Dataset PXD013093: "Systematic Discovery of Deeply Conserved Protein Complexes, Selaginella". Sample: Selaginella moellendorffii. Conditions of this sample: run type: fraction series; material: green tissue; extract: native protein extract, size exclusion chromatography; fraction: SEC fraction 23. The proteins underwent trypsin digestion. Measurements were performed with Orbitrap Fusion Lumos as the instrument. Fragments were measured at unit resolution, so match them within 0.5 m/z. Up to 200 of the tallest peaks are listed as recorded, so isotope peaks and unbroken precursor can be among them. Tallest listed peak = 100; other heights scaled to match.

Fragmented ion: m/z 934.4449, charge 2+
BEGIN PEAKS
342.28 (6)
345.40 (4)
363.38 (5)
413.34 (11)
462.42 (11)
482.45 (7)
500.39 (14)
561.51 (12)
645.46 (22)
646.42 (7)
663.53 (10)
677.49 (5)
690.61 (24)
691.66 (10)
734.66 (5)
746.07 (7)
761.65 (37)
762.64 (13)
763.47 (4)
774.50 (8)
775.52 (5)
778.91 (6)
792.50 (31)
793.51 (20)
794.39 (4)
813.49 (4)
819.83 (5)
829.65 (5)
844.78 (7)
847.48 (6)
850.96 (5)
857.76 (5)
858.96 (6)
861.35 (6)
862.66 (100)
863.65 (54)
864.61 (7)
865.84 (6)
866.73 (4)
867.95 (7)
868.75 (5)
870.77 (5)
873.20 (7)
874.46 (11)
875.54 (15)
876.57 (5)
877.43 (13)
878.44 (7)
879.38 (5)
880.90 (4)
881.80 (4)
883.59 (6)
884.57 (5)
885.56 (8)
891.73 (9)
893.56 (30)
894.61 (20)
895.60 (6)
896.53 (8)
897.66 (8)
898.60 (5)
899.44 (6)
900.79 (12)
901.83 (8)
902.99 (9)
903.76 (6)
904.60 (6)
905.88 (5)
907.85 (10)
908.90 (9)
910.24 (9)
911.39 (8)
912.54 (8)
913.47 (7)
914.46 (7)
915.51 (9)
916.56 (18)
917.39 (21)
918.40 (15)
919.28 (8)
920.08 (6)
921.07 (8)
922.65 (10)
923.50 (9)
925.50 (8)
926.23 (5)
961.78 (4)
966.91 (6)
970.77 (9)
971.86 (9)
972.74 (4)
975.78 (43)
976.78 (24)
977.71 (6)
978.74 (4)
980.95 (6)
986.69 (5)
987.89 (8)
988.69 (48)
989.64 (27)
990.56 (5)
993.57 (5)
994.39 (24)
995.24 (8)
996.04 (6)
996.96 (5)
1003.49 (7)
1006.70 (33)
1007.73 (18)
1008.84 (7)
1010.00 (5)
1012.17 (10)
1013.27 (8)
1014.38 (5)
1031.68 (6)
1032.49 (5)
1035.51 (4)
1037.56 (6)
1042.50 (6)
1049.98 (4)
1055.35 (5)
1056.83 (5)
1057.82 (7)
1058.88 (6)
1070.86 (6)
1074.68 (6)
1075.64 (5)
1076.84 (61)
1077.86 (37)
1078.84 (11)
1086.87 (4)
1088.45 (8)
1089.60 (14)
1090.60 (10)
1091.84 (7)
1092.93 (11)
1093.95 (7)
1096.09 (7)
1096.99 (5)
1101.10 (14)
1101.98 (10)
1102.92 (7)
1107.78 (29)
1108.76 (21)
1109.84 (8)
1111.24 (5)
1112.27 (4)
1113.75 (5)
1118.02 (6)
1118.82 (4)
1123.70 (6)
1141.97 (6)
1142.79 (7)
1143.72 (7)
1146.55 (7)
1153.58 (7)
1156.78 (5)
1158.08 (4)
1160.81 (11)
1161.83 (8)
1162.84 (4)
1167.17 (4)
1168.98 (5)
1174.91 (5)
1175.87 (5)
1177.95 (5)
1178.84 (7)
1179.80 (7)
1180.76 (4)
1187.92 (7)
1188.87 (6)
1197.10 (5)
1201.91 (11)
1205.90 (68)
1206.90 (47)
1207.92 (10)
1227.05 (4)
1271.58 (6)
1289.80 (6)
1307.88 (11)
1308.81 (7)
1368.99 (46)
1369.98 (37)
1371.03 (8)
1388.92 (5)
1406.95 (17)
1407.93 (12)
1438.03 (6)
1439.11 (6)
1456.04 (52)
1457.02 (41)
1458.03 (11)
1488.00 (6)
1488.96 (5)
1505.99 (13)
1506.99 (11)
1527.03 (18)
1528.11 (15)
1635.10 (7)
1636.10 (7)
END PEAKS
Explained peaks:
342.28 → b3+
345.40 → y3-H2O+
363.38 → y3+
413.34 → b4+
462.42 → y4+
482.45 → b5-H2O+
500.39 → b5+
561.51 → y5+
645.46 → b6-H2O+
646.42 → b6-H2O+ iso1
663.53 → b6+
690.61 → y6+
691.66 → y6+ iso1
761.65 → y7+
762.64 → y7+ iso1
774.50 → b7-H2O+
775.52 → b7-H2O+ iso1
792.50 → b7+
793.51 → b7+ iso1
862.66 → y8+
863.65 → y8+ iso1
875.54 → b8-H2O+
876.57 → b8-H2O+ iso1
893.56 → b8+
894.61 → b8+ iso1
975.78 → y9+
976.78 → y9+ iso1
988.69 → b9-H2O+
989.64 → b9-H2O+ iso1
1006.70 → b9+
1007.73 → b9+ iso1
1076.84 → y10+
1077.86 → y10+ iso1
1107.78 → b10+
1108.76 → b10+ iso1
1160.81 → b11-H2O+
1161.83 → b11-H2O+ iso1
1178.84 → b11+
1205.90 → y11+
1206.90 → y11+ iso1
1289.80 → b12-H2O+
1307.88 → b12+
1308.81 → b12+ iso1
1368.99 → y12+
1369.98 → y12+ iso1
1388.92 → b13-H2O+
1406.95 → b13+
1407.93 → b13+ iso1
1456.04 → y13+
1457.02 → y13+ iso1
1488.00 → b14-H2O+
1488.96 → b14-H2O+ iso1
1505.99 → b14+
1506.99 → b14+ iso1
1527.03 → y14+
1528.11 → y14+ iso1
Proposed peptides:
* DPEASYETITAEVVESK (0.99)
Elemental formula: C80H126N18O33
Calculated monoisotopic mass: 1866.8735 Da
Precursor mass error: +1.0 ppm
Share of listed intensity explained: 56%
Bonds covered: 12 of 16